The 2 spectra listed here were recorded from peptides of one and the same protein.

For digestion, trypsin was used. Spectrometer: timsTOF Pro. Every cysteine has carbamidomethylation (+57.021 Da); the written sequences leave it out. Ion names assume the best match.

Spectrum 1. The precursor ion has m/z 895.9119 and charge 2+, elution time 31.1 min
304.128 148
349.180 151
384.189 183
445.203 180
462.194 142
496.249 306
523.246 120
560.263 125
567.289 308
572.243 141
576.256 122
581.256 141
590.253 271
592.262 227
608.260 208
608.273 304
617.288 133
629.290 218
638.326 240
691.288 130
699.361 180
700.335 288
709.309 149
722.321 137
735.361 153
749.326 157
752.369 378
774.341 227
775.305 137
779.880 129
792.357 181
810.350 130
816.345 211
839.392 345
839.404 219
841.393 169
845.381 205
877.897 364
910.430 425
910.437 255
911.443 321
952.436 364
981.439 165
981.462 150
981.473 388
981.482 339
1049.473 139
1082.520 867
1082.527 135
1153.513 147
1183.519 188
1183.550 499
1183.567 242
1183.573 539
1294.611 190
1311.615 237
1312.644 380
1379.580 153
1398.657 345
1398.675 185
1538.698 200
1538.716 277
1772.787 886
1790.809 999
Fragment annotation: b3-H2O 304.13, y3 349.18, b5-H2O 462.19, y4 496.25, y5 567.29, b6-H2O 590.25, b6 608.27, y6 638.33, b7 709.31, y15++ 735.36, y7 752.37, b8-H2O 792.36, b8 810.35, y8 839.40, y9 910.44, b10 952.44, y10 981.47, y11 1082.52, b12 1153.51, y12 1183.57, y13-NH3 1294.61, y13 1311.62, y14 1398.66, y16-H2O 1538.72
Possible identities:
1) AYSASQTTAASNAAFSSR: 0.99

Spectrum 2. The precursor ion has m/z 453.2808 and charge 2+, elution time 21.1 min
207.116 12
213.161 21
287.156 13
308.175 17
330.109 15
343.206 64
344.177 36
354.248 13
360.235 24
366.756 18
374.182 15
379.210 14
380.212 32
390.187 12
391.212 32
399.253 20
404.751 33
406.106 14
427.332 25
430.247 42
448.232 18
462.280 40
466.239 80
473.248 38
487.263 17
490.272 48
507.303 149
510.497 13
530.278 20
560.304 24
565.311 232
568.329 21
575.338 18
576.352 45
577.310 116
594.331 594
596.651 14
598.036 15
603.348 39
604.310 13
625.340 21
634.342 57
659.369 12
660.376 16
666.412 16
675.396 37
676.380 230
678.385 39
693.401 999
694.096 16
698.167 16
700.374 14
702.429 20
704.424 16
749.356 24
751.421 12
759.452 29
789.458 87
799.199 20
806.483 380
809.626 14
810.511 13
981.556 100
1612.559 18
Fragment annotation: b2 213.16, y3-NH3 343.21, y3 360.24, b4 399.25, int. SFRG 448.23, y4-NH3 490.27, y4 507.30, y5-NH3 577.31, y5 594.33, y6-H2O 675.40, y6-NH3 676.38, y6 693.40, b6 702.43, b7 759.45, y7-NH3 789.46, y7 806.48
Possible identities:
1) VLVSFRGK: 0.99

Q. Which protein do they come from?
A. Fibroin 2A (A0A8K1SRZ6).